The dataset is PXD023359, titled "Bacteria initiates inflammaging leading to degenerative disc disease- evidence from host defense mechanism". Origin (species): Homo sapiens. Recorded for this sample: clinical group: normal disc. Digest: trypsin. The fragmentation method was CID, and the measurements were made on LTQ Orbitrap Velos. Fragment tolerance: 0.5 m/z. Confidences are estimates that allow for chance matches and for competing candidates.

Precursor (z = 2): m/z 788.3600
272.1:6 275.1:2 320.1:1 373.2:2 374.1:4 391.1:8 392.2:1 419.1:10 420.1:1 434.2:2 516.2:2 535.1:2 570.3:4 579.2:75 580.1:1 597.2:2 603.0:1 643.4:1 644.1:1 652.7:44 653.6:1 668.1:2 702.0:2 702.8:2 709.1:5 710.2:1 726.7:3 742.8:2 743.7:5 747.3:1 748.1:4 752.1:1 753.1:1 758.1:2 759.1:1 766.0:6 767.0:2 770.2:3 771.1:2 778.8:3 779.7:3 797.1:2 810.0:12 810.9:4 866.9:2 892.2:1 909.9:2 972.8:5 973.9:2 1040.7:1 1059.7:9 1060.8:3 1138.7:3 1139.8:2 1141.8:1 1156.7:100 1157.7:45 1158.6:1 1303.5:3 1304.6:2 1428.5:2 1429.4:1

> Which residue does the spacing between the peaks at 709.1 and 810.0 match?
Taking the difference yields 100.9, in agreement with threonine (T), residue mass 101.0.

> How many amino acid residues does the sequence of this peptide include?
Residues: 13.

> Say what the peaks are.
y4+ (535.1) | y5+ +C[Propionamide] (709.1) | y6+ +T (810.0) | y9++ +PSY (579.2) | y10++ +F (652.7) | b3+ +GDV (272.1) | b4+ +F (419.1) | y9-H2O++ (570.3) | b7-H2O+ (748.1) | a4+ (391.1) | b4+ M+1 (420.1) | y5+ M+1 (710.2) | y6+ M+1 (810.9)

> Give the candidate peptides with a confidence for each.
{"GDVFPSYTC[Propionamide]TC[Propionamide]LK": 0.99}

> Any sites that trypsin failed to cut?
Missed sites: 0.